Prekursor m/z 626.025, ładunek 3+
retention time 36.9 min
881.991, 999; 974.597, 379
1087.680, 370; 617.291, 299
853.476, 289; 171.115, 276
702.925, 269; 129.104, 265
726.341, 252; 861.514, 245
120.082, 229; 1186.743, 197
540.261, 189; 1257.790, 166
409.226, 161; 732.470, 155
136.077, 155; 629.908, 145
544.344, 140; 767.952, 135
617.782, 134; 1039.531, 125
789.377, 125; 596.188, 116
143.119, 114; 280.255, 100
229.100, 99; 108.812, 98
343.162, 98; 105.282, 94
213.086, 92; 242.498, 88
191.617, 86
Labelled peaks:
732.470 y6
861.514 y7
974.597 y8
1087.680 y9
544.344 y9^2+
1186.743 y10
1257.790 y11
702.925 y12^2+
853.476 y15^2+
881.991 y16^2+
171.115 b2
343.162 b4
789.377 b8
129.104 y1-18
143.119 a2
120.082 imm F
Match: LGGDEFAVILEELKSKK
Chance of being right: 0.99
Formula: C85H142N20O27
Calculated mass: 1875.0353 Da
Intensity explained: 65%
Cleavages seen: 10 of 16
From protein: PAS domain S-box protein (C3Y92_00910, A0A4P6HHQ1)
Position in protein: 465-481
Precursor neutral mass: 1875.053 Da
Order not fixed by the main ion series: G3-D4, E12-K17

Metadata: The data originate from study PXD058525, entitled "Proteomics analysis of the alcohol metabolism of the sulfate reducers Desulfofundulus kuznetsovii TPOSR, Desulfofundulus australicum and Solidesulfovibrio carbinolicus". Label-free proteomics of sulfate-reducing bacteria grown on different alcohols as electron donors, with lactate as a non-alcohol control, to identify the alcohol dehydrogenases and aldehyde oxidoreductases used. Desulfofundulus kuznetsovii TPOSR was grown on methanol, ethanol, propanediols, butanol, pentanol and heptanol, with and without cobalt and vitamin B12. Desulfofundulus australicum and Solidesulfovibrio carbinolicus were grown on methanol, ethanol and lactate, in biological triplicates. Sample conditions: material: cells; genotype: wild type; treatment: electron donor: ethanol; dose: 20 mM; medium: sulfate basal medium with cobalt and vitamin B12; time: mid-exponential phase. Proteolysis: trypsin. For these measurements the instrument was Orbitrap Exploris 480 and fragmentation was done by HCD.